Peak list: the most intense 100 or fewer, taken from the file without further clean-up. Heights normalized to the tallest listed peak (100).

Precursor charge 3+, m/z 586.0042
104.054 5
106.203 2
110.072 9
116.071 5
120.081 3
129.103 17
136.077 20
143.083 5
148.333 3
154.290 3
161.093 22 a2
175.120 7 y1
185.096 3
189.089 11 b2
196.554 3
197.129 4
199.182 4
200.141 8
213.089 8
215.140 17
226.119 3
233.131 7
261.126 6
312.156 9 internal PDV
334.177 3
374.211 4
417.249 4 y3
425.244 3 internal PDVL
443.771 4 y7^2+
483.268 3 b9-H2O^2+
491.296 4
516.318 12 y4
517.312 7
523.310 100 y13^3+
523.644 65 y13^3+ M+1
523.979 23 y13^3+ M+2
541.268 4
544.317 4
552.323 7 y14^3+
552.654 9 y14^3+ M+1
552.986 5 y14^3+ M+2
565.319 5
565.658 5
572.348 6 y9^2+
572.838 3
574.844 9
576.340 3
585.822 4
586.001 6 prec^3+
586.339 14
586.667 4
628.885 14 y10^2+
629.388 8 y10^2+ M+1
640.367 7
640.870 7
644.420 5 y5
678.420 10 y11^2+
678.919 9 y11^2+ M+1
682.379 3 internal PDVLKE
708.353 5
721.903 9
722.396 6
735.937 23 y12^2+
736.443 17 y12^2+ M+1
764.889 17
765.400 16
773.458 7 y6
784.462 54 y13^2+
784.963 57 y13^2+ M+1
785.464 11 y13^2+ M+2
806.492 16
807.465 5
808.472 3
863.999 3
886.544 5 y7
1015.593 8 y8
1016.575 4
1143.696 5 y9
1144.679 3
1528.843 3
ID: TSPDVLKEIEKVLER (prob. 99%)
Modifications: none
Formula: C77H134N20O26
Theoretical neutral mass: 1754.9778 Da
Mass error: +7.4 ppm
Intensity explained: 63%
Bonds covered: 13 of 14
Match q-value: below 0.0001
Source protein: Flagellar motor switch protein FliG (DEACI_0269, A0A8S0Y0A7)
Protein's organism: Acididesulfobacillus acetoxydans
Neutral mass: 1754.991 Da

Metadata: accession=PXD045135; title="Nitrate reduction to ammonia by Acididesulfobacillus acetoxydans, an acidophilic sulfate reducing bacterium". The material is from Acididesulfobacillus acetoxydans. Experimental condition: strain: DSM 29876; material: cells; medium: anoxic basal medium with glycerol and yeast extract; time: mid-exponential phase; treatment: nitrate as electron acceptor (20 mM nitrate). The digest was prepared with trypsin. These are HCD spectra acquired on Orbitrap Exploris 480.